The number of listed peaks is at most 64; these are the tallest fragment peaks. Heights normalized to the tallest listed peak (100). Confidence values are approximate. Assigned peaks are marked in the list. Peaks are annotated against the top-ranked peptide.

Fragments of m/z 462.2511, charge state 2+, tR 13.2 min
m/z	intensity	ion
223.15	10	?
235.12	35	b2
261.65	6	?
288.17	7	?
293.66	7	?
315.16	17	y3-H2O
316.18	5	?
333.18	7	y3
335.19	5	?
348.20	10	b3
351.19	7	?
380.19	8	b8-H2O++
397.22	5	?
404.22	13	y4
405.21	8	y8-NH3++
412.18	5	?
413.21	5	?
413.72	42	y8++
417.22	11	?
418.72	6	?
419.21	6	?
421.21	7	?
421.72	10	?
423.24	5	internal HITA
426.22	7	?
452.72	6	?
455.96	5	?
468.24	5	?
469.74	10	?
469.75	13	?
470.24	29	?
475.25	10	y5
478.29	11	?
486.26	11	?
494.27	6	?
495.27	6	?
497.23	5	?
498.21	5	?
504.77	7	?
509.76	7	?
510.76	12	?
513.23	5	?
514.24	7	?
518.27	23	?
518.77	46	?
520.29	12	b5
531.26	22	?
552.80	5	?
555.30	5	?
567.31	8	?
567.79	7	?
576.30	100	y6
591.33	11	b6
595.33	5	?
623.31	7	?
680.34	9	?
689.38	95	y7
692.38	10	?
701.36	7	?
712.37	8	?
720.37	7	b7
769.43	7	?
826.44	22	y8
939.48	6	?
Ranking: {"PHITAAEGK": "99%"}
Molecular formula: C40H66N12O13
Share of listed intensity explained: 48%
Bonds covered: 7 of 8
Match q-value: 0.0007
Observed mass: 922.488 Da
Order not fixed by the main ion series: G8-K9

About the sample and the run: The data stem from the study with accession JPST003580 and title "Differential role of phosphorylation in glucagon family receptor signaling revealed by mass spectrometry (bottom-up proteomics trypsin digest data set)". The sample originates from Homo sapiens. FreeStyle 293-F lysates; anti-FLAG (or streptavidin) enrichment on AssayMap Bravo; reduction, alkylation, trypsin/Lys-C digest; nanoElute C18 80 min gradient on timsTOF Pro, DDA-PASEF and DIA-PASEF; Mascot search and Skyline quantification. The digestion used trypsin.